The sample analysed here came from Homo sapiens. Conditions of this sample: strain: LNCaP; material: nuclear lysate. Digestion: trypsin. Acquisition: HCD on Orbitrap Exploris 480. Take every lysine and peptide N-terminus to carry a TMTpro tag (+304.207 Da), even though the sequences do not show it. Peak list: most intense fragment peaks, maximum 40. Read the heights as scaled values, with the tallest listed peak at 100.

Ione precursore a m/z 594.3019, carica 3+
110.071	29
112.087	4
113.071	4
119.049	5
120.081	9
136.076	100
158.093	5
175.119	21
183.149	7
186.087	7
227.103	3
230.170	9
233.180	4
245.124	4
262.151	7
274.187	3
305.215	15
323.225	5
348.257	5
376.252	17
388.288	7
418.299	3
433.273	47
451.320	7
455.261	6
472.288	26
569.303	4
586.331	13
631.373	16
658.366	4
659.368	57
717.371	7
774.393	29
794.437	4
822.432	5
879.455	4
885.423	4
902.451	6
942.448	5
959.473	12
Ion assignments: 175.119 (y1+), 262.151 (y2+), 472.288 (y4+), 586.331 (y5+), 717.371 (y6+), 774.393 (y7+), 902.451 (y8+), 959.473 (y9+), 376.252 (b1+), 433.273 (b2+), 659.368 (b4+), 822.432 (b5+), 879.455 (b6+), 158.093 (y1-NH3+), 245.124 (y2-NH3+), 455.261 (y4-NH3+), 569.303 (y5-NH3+), 885.423 (y8-NH3+), 942.448 (y9-NH3+), 348.257 (a1+), 631.373 (a4+), 794.437 (a5+), 186.087 (internal-GQ), 227.103 (internal-PE), 112.087 (Imm-R-NH3), 136.076 (Imm-Y), 305.215 (tag ion)
Potential peptides:
#1 AGPEYGQGMNPISR | 99%
Precursor error: -3.4 ppm; Explained intensity: 82%; Bond coverage: 11 of 13; Protein's organism: Homo sapiens; Order taken from the database: P3-E4, P11-I12